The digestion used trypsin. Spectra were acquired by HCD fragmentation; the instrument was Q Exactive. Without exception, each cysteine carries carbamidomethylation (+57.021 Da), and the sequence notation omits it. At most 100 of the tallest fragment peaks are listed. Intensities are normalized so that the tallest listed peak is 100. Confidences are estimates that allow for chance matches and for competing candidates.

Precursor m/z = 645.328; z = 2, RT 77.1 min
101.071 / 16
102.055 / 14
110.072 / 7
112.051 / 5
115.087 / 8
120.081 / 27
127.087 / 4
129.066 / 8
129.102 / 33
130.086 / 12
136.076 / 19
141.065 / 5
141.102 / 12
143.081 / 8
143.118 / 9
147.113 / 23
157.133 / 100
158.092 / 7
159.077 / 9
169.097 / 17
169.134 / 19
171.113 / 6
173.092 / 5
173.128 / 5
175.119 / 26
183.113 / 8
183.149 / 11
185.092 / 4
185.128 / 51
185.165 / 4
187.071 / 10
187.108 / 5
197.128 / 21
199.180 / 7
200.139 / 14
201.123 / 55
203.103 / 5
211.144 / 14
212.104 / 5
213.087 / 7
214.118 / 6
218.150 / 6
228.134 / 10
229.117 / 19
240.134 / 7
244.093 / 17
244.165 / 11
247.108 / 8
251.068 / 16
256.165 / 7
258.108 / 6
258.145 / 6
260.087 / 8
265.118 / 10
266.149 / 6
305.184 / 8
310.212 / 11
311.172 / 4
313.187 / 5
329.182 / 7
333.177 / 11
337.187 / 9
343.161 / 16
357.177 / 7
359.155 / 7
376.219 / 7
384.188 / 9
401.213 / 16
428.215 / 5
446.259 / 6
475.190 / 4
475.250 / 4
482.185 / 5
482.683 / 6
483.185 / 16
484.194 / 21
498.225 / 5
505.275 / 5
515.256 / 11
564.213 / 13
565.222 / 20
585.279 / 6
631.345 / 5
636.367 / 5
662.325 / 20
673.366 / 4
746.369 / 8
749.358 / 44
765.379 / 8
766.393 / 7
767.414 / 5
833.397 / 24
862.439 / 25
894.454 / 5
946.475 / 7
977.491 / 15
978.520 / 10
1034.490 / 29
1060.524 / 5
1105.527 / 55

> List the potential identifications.
AIAGDLSFNPER
Confidence: 99%

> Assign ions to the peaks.
m/z 102.055: imm. E
m/z 120.081: imm. F
m/z 157.133: a2
m/z 158.092: y1-NH3
m/z 175.119: y1
m/z 185.128: b2
m/z 244.093: int AGD
m/z 256.165: b3
m/z 313.187: b4
m/z 357.177: int IAGD
m/z 384.188: y3-NH3
m/z 401.213: y3
m/z 428.215: b5
m/z 515.256: y4
m/z 662.325: y5
m/z 749.358: y6
m/z 862.439: y7
m/z 1034.490: y9
m/z 1105.527: y10